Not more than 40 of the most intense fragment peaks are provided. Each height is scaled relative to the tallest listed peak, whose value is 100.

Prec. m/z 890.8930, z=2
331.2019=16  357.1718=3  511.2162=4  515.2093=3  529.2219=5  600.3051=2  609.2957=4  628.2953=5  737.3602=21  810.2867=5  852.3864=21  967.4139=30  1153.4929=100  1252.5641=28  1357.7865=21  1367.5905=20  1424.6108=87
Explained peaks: y5 = 609.2957; y7 = 737.3602; y8 = 852.3864; y9 = 967.4139; y10 = 1153.4929; y11 = 1252.5641; y12 = 1367.5905; y13 = 1424.6108; b6 = 529.2219; b7 = 628.2953; b6-18 = 511.2162
Best candidate: GGEIGDVWDDGAYDGVR
Confidence in the match: firm
Formula: C76H109N21O29
Monoisotopic mass: 1779.7700 Da
Precursor mass error: +0.8 ppm
Explained intensity: 87%
Bond coverage: 8 of 16
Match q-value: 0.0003
Protein's organism: Arabidopsis thaliana
Precursor neutral mass: 1779.771 Da

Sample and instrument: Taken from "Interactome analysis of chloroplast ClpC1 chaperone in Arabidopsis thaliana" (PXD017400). The specimen is from Arabidopsis thaliana. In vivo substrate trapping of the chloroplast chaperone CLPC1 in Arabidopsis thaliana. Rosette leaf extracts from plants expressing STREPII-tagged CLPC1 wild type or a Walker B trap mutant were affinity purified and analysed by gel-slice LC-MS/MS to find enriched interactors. Conditions of this sample: material: rosette leaf, StrepTactin affinity eluate. Digest: trypsin. The instrument in this experiment was Q Exactive.